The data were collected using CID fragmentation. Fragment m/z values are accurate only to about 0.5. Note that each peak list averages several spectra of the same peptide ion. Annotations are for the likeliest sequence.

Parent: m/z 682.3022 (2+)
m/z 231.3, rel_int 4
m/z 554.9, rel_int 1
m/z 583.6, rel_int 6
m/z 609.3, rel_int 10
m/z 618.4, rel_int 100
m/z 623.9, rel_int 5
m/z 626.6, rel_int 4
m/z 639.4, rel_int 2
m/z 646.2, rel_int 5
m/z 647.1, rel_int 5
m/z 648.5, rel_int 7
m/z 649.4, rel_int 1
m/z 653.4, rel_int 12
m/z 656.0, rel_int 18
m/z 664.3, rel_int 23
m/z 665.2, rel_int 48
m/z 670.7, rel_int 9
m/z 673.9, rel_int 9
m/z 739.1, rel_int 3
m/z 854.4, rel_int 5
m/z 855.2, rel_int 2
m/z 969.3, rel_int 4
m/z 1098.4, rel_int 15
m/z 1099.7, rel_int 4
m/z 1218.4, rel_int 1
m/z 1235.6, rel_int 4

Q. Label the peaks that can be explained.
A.
739.1  y7
854.4  y8
969.3  y9
1098.4  y10
1235.6  y11
618.4  y11 2+
1218.4  y11-NH3
609.3  b11 2+ or y11-H2O 2+

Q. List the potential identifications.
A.
#1 KHEDDESSTSTK - 0.99